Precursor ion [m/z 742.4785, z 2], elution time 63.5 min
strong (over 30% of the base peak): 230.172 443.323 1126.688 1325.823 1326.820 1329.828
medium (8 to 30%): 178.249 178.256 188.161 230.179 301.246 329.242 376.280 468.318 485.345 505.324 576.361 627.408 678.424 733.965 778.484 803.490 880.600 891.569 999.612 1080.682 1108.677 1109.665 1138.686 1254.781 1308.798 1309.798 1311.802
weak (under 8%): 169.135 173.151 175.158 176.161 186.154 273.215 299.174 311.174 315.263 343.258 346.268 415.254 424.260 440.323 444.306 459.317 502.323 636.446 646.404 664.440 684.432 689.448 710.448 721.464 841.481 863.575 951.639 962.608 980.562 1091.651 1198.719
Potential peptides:
1. (tmt)-VRPVGGIAEK(tmt): 99%
Precursor mass error: +9.2 ppm | Matched intensity: 45% | Backbone bonds with an ion: 7 of 9 | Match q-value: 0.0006 | Measured neutral mass: 1482.942 Da | Stretches of unproven order: P3-V4
Peak identities:
- intact tag, 230.172
- int(GGIA), 299.174
- a1, 301.246
- int(PVGG), 311.174
- b1, 329.242
- y1, 376.280
- int(PVGGI), 424.260
- b2-NH3, 468.318
- b2, 485.345
- y2, 505.324
- y3, 576.361
- b4-NH3, 664.440
- y4, 689.448
- b5-NH3, 721.464
- precursor-NH3(2+), 733.965
- b6-NH3, 778.484
- y6, 803.490
- b7-NH3, 891.569
- b8-NH3, 962.608
- y8, 999.612
- a9, 1080.682
- b9-NH3, 1091.651
- b9, 1108.677
- y9-NH3, 1138.686

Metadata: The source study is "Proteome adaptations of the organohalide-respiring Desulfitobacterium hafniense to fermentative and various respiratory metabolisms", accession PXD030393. Sample source (organism): Desulfitobacterium hafniense DCB-2. Conditions of this sample: strain: DCB-2; material: cells; extract: OFF-Gel peptide fraction; fraction: 12. Cleaved with trypsin. Fragmentation: HCD; instrument: Orbitrap Fusion Lumos.